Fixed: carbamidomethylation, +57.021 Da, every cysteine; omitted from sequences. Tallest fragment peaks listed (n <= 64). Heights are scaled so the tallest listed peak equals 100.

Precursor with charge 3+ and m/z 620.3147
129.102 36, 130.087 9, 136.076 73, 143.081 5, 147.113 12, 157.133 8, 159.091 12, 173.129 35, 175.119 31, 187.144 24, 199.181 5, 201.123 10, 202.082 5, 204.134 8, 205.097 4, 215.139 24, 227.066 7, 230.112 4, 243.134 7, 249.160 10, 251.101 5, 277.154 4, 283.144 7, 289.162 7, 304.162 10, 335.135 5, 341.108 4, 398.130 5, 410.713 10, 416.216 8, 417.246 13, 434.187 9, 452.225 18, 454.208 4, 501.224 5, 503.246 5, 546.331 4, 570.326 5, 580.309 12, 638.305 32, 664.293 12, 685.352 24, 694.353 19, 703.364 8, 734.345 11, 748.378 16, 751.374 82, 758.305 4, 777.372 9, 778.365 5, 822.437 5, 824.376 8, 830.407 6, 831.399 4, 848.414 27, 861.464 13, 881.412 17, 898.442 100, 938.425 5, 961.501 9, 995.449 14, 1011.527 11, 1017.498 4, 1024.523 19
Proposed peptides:
* ALKEQDYIFGNYIER - 99%
Mods: none
Chemical formula: C85H127N21O26
Calculated mass: 1857.9261 Da
Mass error: -2.1 ppm
Share of listed intensity explained: 54%
Cleavages seen: 10 of 14
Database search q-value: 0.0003
Measured neutral mass: 1857.922 Da
Stretches of unproven order: A1-Q5
Interpreted peaks: 175.119 y(1), 304.162 y(2), 417.246 y(3), 580.309 y(4), 694.353 y(5), 751.374 y(6), 898.442 y(7), 1011.527 y(8), 570.326 b(5), 685.352 b(6), 848.414 b(7), 961.501 b(8), 734.345 y(6)-NH3, 881.412 y(7)-NH3, 277.154 b(5)-NH3²⁺, 830.407 b(7)-H2O, 157.133 a(2), 205.097 FG internal, 215.139 IE-CO internal, 243.134 IE internal, 335.135 GNY internal, 136.076 Y immonium
Another precursor seems to contribute: EDGGGWWYNR [z=2] - 289.162 y(2), 452.225 y(3), 638.305 y(4), 938.425 y(7), 995.449 y(8)

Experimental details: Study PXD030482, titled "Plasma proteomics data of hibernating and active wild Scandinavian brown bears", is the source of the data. The origin of the sample is Ursus arctos arctos. Conditions of this sample: material: blood plasma (EDTA); extract: 50K MWCO filter permeate. Enzyme used for proteolysis: trypsin. The spectra come from Q Exactive HF, and fragmentation was by HCD.